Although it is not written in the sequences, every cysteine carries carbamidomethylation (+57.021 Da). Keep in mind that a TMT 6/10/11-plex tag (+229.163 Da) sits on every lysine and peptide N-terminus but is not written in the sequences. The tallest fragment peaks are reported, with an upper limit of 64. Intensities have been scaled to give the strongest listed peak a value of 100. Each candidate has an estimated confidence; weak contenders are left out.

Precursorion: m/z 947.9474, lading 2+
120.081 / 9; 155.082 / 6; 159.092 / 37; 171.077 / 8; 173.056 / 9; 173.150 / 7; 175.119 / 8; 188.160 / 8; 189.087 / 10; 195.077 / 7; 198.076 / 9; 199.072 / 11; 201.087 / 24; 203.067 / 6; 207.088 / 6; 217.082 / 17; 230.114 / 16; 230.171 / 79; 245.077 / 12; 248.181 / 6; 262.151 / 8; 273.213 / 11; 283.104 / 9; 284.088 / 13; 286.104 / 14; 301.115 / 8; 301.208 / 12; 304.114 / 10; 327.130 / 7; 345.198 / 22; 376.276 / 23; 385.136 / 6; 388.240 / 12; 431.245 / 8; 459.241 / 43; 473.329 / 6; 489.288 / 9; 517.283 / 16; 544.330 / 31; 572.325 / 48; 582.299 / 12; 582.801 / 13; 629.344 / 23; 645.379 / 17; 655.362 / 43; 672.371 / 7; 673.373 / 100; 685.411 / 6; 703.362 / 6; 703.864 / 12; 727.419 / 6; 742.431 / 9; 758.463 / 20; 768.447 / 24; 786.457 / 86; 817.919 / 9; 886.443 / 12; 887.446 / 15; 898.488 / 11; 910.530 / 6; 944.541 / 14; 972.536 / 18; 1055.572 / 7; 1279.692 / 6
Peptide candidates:
1. DNLTLWTSDTQGDEA - 75%
Measured neutral mass: 1893.880 Da
Ion assignments:
159.092 → imm W
171.077 → int. TS-H2O
173.056 → int. GD
189.087 → int. TS
199.072 → int. DT-H2O
201.087 → y2-H2O
203.067 → int. SD
217.082 → int. DT
230.114 → int. TQ
230.171 → whole tag
245.077 → int. DE
286.104 → int. TSD-H2O
301.115 → int. QGD
304.114 → int. TSD
345.198 → b1
431.245 → a2
459.241 → b2
544.330 → a3
572.325 → b3
645.379 → a4
655.362 → b4-H2O
673.373 → b4
758.463 → a5
768.447 → b5-H2O
786.457 → b5
944.541 → a6
972.536 → b6
1055.572 → b7-H2O

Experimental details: Origin (species): Mus musculus. Experimental condition: material: cultured cortical neurons; time: 14-15 days in vitro; medium: Basal Medium Eagle with B-27, FBS, glucose, L-glutamine; extract: phosphopeptide enrichment; mixed conditions: control vector (channels 126-128C) and Slk knockdown shRNA (channels 129N-131). Digest: trypsin. The spectra come from Q Exactive, and fragmentation was by HCD.